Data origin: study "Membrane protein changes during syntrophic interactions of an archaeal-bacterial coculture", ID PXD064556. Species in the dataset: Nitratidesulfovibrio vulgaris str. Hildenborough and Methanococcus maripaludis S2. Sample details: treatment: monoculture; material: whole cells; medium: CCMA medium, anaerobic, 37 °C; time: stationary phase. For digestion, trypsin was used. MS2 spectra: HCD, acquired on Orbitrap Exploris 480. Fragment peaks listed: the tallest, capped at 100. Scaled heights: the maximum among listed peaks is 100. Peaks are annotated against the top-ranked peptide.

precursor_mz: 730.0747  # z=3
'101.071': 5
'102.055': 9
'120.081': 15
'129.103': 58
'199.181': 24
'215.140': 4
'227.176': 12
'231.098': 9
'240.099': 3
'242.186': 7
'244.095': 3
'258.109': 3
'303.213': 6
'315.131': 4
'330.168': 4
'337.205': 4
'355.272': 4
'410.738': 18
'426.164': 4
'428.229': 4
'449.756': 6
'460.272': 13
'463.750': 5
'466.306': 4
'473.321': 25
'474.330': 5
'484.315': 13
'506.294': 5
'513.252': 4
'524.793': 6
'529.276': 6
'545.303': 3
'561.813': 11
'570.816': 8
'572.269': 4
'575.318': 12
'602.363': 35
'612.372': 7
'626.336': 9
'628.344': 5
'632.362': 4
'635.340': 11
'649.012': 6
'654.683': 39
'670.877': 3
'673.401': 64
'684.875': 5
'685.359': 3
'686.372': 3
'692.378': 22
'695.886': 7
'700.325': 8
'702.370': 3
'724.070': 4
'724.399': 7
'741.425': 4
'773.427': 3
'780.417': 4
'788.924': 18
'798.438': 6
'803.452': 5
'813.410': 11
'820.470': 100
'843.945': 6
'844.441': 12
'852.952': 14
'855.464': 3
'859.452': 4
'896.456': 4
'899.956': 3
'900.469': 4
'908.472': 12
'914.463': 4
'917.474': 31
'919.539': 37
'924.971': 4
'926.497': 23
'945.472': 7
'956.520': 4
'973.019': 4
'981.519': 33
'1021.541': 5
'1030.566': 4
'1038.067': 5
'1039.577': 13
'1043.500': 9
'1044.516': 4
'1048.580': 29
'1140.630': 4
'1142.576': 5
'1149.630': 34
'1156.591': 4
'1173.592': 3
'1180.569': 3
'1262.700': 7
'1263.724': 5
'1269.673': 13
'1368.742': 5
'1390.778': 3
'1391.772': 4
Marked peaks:
  820.470 y7
  673.401 y6
  129.103 y1-H2O
  654.683 y18+++
  919.539 y8
  602.363 y5
  1149.630 y10
  981.519 y18++
  917.474 y17++
  1048.580 y9
  473.321 y4
  199.181 a2
  926.497 b9
  692.378 y19+++
  788.924 y15++
  410.738 y7++
  120.081 F immonium
  852.952 y16++
  484.315 b4
  1039.577 b10
  460.272 y8++
  1269.673 b12
  227.176 b2
  575.318 y10++
  844.441 y16-NH3++
  635.340 b12++
  561.813 b11-H2O++
  626.336 b12-H2O++
  231.098 internal TE
  102.055 E immonium
  570.816 b11++
  724.399 parent-NH3+++
  242.186 internal LK
  695.886 y13++
  612.372 b5
  798.438 b7
  303.213 y2
  843.945 y16-H2O++
  524.793 y9++
  1038.067 y19++
  684.875 b13++
  463.750 b9++
  101.071 Q immonium
  1368.742 b13
  724.070 parent-H2O+++
  466.306 b4-H2O
  315.131 internal EQG
  1140.630 b11
  355.272 b3
  337.205 y6++
  215.140 internal LT
  1391.772 y13 isotope
  1030.566 y9-H2O
  330.168 internal TEV
  428.229 b8++
  1390.778 y13
  855.464 b8
  244.095 internal GEG
  240.099 internal EQ-H2O
  258.109 internal EQ
Putative IDs:
1) ILKEQGEGALTEVFAEGIRK [0.99]
Mods: none
Calculated mass: 2187.1899 Da
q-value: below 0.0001
Protein match: Phosphoenolpyruvate synthase (ppsA, Q6LY97)
Taxon: Methanococcus maripaludis
Measured neutral mass: 2187.202 Da
Order taken from the database: G6-E7, G17-I18, R19-K20
Further peaks fit a co-eluting peptide: KSLNNVTAQLMAYDEKGDVVLVSAHSK/4 at m/z 730.13, with y5 529.276, y6 628.344, y7 741.425, b9 956.520